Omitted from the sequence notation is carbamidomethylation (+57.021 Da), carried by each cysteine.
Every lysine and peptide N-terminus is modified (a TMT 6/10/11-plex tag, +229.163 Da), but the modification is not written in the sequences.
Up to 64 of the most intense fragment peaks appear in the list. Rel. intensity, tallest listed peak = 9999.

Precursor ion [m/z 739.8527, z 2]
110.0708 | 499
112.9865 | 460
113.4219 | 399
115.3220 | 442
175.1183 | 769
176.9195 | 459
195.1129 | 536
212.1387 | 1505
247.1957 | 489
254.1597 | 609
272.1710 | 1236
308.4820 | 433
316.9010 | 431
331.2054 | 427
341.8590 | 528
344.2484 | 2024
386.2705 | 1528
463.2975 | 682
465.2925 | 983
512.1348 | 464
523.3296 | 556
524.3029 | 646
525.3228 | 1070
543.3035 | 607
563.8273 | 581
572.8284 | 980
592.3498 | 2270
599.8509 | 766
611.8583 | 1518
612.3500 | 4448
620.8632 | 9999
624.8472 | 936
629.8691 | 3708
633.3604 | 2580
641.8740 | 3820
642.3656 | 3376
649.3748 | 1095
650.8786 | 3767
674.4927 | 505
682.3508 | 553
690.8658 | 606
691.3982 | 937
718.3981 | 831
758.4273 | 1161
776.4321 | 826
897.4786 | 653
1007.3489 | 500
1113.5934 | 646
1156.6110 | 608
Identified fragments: 110.0708 is imm. H, 175.1183 is y1, 254.1597 is y2-H2O, 272.1710 is y2, 386.2705 is b1, 523.3296 is b2, 525.3228 is y4, 592.3498 is b3-H3PO4, 690.8658 is parent-H3PO4++, 691.3982 is y6-H3PO4
Putative IDs:
1. RHS[+79.9663]PS[+79.9663]PRPR: 90%
Modified residues: phosphorylation on S3 and phosphorylation on S5
Molecular formula: C53[13C]4H98N21[15N]O20P2
Monoisotopic mass: 1477.6908 Da
Precursor error: +0.1 ppm
Intensity explained: 15%
Cleavages seen: 5 of 8
Species: Homo sapiens
Precursor neutral mass: 1477.691 Da
Order not fixed by the main ion series: S3-S5, P6-R7

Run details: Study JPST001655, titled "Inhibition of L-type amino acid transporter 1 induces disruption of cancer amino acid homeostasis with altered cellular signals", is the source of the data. The sample originates from Homo sapiens. Sample details: material: biliary tract cancer cells; strain: KKU-100; time: 15 min; extract: Fe(III)-IMAC phosphopeptide enrichment. Proteolytic enzyme: trypsin. The spectra were recorded on Q Exactive.